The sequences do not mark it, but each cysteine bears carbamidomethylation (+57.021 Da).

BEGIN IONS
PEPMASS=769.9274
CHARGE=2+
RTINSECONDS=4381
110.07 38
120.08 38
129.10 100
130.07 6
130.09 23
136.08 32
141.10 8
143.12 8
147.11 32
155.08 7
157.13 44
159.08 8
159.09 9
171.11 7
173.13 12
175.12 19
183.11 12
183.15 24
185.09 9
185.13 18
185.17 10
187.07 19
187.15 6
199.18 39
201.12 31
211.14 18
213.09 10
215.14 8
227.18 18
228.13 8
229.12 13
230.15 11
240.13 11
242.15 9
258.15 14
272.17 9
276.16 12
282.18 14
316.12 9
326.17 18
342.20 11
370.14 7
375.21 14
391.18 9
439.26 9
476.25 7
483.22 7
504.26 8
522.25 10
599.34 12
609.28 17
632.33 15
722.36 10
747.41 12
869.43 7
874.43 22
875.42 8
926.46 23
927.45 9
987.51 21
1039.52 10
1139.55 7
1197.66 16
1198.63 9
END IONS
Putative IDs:
1. ILDPLLNQGAIDEK - almost certain
Modified residues: none | Chemical formula: C68H115N17O23 | Theoretical neutral mass: 1537.8352 Da | Share of listed intensity explained: 38% | Backbone bonds with an ion: 10 of 13 | Protein match: NADP-reducing hydrogenase subunit HndC (nuoF, Q1PW49) | Order taken from the database: N7-Q8, G9-A10
Assignments:
* 147.11 = y1
* 276.16 = y2
* 391.18 = y3
* 504.26 = y4
* 632.33 = y6
* 874.43 = y8
* 987.51 = y9
* 1197.66 = y11
* 599.34 = y11 2+
* 227.18 = b2
* 342.20 = b3
* 439.26 = b4
* 129.10 = y1-H2O
* 130.09 = y1-NH3
* 258.15 = y2-H2O
* 199.18 = a2
* 242.15 = internal GAI
* 326.17 = internal LDP

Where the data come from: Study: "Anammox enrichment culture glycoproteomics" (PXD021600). The study's record names Candidatus Kuenenia stuttgartensis and Candidatus Brocadia sapporoensis. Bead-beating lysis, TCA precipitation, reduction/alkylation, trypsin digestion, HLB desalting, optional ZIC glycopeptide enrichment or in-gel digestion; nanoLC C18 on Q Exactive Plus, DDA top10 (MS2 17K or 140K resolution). Sample conditions: material: enrichment culture biomass. The proteins underwent trypsin digestion. Fragmentation used: HCD.